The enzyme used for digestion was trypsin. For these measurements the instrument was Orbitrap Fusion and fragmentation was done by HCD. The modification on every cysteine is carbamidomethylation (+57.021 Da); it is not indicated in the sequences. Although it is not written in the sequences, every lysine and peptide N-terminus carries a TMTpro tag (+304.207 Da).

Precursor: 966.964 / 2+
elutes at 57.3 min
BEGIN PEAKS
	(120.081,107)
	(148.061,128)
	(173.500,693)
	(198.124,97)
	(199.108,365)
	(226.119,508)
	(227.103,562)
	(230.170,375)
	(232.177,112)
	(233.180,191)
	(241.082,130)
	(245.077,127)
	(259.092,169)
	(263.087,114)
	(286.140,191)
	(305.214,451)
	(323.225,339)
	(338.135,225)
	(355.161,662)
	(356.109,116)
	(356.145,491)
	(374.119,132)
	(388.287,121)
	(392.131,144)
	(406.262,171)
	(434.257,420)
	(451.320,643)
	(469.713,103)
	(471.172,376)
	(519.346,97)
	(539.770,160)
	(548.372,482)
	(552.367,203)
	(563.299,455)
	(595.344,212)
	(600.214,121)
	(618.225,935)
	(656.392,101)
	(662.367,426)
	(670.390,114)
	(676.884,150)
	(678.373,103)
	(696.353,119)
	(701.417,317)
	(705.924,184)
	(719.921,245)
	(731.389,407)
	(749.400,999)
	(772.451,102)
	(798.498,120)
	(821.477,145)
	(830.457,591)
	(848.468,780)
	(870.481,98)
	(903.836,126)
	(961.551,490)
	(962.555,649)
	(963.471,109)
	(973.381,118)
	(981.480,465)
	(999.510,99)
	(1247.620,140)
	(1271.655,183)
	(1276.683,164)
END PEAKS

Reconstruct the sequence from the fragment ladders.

The precursor, m/z 966.964 with charge state 2+, has neutral mass 1931.913 Da.

y ions: C-terminus first, starting mass water plus a proton (19.018):
y1 148.061: +129.043 = E
y2 263.087: +115.026 = D
y3 392.131: +129.044 = E
y5 618.225: +226.094 = a gap that may be E + P (this step gives no order)
Subtract the last y ion from the whole peptide (MH+): 1314.70 = a gap of unknown composition

The b ions, taken from the N-terminus, build up from a proton (1.007):
b1 434.257: +433.250 = E with the terminal +304.21
b2 563.299: +129.042 = E
b3 662.367: +99.068 = V
b4 749.400: +87.033 = S
b5 848.468: +99.068 = V
b6 961.551: +113.083 = L/I

b 961.551 plus y 618.225 differs from the neutral mass plus two protons by 354.15 = a gap of unknown composition

Reading, N- to C-terminus: EEVSVL[354.15][226.094]EDE (unresolved stretches are given as masses). Any L could be I.

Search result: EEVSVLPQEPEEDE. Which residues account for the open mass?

PQE accounts for the 354.15 gap (calc. 354.154).
PE accounts for the 226.094 gap (calc. 226.095).
The peptide's calculated mass is 1931.917 Da.

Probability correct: 99%
Identified fragments: y1 148.061; y2 263.087; y3 392.131; y5 618.225; b1 434.257; b2 563.299; b3 662.367; b4 749.400; b5 848.468; b6 961.551; y2-H2O 245.077; y3-H2O 374.119; y5-H2O 600.214; b4-H2O 731.389; b5-H2O 830.457; a1 406.262; EPE-H2O internal 338.135; PQE internal 355.161; EPE internal 356.145; PEED internal 471.172; tag ion 305.214